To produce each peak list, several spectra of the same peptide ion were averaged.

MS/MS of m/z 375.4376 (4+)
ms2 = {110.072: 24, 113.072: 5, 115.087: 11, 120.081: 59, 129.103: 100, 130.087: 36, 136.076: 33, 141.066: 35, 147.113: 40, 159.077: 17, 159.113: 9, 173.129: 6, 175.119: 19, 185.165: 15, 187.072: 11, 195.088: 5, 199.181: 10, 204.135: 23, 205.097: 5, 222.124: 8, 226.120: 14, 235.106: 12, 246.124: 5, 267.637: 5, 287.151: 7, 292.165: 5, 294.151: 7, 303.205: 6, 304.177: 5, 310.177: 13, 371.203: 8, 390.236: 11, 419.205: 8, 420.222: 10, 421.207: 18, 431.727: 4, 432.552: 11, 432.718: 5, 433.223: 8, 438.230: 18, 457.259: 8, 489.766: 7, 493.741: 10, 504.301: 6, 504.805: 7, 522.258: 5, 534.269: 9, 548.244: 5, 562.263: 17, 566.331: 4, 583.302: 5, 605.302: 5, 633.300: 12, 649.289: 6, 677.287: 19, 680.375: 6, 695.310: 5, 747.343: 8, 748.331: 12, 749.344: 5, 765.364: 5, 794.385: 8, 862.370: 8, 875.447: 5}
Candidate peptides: {"ADFREEANKQYK": "high"}
Chemical formula: C65H99N19O22
Calculated mass: 1497.7212 Da
Intensity explained: 52%
From protein: Glutamine--tRNA ligase (glnS, P00962)
Residues: 391-402
Species: Escherichia coli
What each peak is:
y1: 147.113
y2: 310.177
y4: 566.331
y5: 680.375
y9++: 583.302
b2: 187.072
b6: 748.331
y1-H2O: 129.103
y1-NH3: 130.087
y2-H2O: 292.165
y3-H2O: 420.222
y3-NH3: 421.207
y7-H2O++: 431.727
a2: 159.077
NKQ internal: 371.203
DFR internal: 419.205
FRE internal: 433.223
NKQY internal: 534.269
DFRE internal: 548.244
FREE internal: 562.263
imm(F): 120.081
imm(Y): 136.076
b6 13C: 749.344

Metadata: The analysed material came from Escherichia coli. The fragments were produced by HCD.